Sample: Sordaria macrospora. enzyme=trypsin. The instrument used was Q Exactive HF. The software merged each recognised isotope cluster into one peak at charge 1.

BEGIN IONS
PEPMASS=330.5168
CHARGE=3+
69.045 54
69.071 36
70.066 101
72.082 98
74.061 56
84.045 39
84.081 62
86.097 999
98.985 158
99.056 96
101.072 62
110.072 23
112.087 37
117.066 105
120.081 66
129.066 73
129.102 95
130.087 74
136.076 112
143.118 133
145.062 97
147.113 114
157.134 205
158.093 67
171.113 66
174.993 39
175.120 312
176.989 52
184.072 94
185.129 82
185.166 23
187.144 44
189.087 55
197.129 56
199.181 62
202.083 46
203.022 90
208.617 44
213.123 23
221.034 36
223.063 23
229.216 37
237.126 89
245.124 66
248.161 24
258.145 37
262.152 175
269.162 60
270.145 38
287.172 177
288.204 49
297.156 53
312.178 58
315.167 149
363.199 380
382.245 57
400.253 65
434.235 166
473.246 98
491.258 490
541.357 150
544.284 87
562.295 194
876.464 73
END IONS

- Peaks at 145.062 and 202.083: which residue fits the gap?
  Spacing 57.021 -> glycine (G), residue mass 57.021.

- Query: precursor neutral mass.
  A neutral mass of 988.529 Da follows from (m/z − 1.00728) × 3.

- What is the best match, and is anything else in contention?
  #1 GSGLIAGATSR: 99%

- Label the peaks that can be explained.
  m/z 175.120: y1+
m/z 262.152: y2+
m/z 363.199: y3+
m/z 434.235: y4+
m/z 491.258: y5+
m/z 562.295: y6+
m/z 145.062: b2+
m/z 202.083: b3+
m/z 315.167: b4+
m/z 158.093: y1-NH3+
m/z 245.124: y2-NH3+
m/z 208.617: y4-H2O++
m/z 473.246: y5-H2O+
m/z 237.126: y5-H2O++
m/z 544.284: y6-H2O+
m/z 184.072: b3-H2O+
m/z 297.156: b4-H2O+
m/z 117.066: a2+
m/z 287.172: a4+
m/z 101.072: int. AG-CO
m/z 129.066: int. AG
m/z 143.118: int. GL-CO
m/z 157.134: int. IA-CO
m/z 171.113: int. GL
m/z 185.129: int. IA
m/z 189.087: int. TS
m/z 258.145: int. SGL
m/z 74.061: immonium T
m/z 86.097: immonium L/I
m/z 112.087: immonium R-NH3

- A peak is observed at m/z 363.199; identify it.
  m/z 363.199 is labelled y3+, which refers to the last 3 residues (TSR), charge 1+.

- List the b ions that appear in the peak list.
  b2, b3 and b4.

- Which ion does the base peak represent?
  The peak at m/z 86.097 is immonium L/I: the immonium ion of leucine or isoleucine.